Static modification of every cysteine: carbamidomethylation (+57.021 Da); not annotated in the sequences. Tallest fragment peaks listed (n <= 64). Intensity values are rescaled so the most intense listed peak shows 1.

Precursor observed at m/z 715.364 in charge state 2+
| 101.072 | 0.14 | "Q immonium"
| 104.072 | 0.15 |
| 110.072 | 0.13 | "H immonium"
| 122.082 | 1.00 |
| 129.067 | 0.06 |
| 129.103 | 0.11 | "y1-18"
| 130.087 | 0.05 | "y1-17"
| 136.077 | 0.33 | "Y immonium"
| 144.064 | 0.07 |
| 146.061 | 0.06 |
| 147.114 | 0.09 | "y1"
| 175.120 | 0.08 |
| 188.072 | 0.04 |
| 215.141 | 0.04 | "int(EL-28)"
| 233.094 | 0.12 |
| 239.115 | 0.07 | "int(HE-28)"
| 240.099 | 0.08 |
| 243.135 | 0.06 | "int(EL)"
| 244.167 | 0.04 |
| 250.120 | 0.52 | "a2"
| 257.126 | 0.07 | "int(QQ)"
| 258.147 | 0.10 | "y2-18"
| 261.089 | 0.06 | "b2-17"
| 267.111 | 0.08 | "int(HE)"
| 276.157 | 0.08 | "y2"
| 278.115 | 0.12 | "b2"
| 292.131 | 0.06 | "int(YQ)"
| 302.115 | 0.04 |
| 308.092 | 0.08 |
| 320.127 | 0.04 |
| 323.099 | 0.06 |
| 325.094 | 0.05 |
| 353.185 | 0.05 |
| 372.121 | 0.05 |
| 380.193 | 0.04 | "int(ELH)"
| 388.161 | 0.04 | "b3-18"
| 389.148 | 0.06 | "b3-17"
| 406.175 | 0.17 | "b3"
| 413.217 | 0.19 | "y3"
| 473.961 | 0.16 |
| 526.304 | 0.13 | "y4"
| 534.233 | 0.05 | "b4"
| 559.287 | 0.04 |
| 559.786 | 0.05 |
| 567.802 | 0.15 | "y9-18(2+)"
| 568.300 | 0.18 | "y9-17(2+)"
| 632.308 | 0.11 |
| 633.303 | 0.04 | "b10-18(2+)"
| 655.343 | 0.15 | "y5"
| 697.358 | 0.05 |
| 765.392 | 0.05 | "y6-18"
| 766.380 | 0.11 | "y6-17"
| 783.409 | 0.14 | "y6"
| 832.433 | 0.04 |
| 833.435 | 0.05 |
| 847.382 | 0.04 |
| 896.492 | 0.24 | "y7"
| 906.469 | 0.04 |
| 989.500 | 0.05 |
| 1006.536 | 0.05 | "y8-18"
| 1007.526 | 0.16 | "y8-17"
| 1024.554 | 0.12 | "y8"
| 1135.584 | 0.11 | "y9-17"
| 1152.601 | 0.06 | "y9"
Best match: NYQQLQELHEK
P(correct): 0.99
PTMs: none; Monoisotopic mass: 1428.6997 Da; Matched intensity: 62%; From protein: Glutathione peroxidase (IscW_ISCW022517, B7QG63); Position in protein: 5-15; Organism: Ixodes scapularis

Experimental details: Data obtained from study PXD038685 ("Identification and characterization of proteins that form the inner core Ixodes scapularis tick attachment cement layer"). Species in the dataset: Ixodes scapularis and Oryctolagus cuniculus. The study identifies proteins forming the inner core layer of Ixodes scapularis attachment cement, aiming to find targets whose disruption would prevent tick feeding. Cement was isolated by laser-capture microdissection from cryosections of rabbit skin biopsies at sites where adult female ticks had been attached for 6 h or 24 h, and proteins were identified by LC-MS/MS, with unfed tick mouthparts used for comparison. Digestion: trypsin. Acquired on Q Exactive HF.